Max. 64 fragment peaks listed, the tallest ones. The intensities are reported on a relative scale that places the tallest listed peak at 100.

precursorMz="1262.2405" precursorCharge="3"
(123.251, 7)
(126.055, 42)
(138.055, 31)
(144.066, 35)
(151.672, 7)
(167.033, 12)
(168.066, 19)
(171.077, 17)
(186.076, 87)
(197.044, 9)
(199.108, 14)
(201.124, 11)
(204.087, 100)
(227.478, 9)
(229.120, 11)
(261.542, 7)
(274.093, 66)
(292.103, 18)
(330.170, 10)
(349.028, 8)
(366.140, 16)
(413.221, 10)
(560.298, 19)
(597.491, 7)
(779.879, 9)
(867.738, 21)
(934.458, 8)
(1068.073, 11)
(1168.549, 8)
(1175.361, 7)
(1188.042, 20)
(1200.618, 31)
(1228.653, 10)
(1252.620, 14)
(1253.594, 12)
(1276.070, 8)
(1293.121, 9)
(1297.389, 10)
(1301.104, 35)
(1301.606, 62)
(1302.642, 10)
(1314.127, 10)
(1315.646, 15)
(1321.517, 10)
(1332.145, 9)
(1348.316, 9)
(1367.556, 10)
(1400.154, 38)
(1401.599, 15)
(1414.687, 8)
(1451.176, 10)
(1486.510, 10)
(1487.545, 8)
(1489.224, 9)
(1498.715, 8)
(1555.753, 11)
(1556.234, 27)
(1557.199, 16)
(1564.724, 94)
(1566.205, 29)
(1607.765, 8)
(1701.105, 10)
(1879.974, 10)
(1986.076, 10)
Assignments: no ion series assigned
Top candidate: none found
Measured neutral mass: 3783.700 Da

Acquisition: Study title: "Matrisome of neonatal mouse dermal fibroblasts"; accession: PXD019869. Taxon: Mus musculus. Sample details: material: extracellular matrix deposited by neonatal dermal fibroblasts; genotype: Spag17 heterozygous; extract: decellularized matrix, urea solubilized, deglycosylated, Lys-C/trypsin digest. Digested with trypsin. Source instrument: LTQ Orbitrap Velos.